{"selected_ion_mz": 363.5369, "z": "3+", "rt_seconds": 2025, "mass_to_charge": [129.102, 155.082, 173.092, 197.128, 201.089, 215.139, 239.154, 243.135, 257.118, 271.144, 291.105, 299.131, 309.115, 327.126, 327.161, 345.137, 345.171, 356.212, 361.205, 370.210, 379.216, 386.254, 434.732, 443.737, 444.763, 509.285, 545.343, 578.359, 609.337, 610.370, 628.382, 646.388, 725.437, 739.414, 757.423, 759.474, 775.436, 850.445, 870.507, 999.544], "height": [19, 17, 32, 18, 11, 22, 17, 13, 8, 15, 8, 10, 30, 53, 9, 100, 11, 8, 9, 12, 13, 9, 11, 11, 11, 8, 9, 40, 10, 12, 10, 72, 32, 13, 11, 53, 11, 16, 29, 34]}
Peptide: AEEITRKEL (very high)
Calculated monoisotopic mass: 1087.5873 Da
Precursor error: +1.4 ppm
From protein: Centrosomal protein of 83 kDa (CEP83, Q9Y592)
Observed mass: 1087.589 Da
Peak identities: y5 646.388; y6 759.474; y8-H2O 999.544; a2 173.092; y7-H2O 870.507; y2-H2O 243.135; y7 2+ 444.763; b2 201.089; y5-H2O 628.382; y4 545.343; internal TRK 386.254; y8 2+ 509.285

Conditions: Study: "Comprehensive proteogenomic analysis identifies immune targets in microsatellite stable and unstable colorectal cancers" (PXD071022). The material is from Homo sapiens. Experimental condition: material: primary tumor tissue (sigmoid colon); clinical group: colon adenocarcinoma; extract: HLA class I peptides (W6/32 immunoprecipitation). The analysis was done without digesting the sample with a protease. The experiment used Orbitrap Ascend as its mass spectrometer.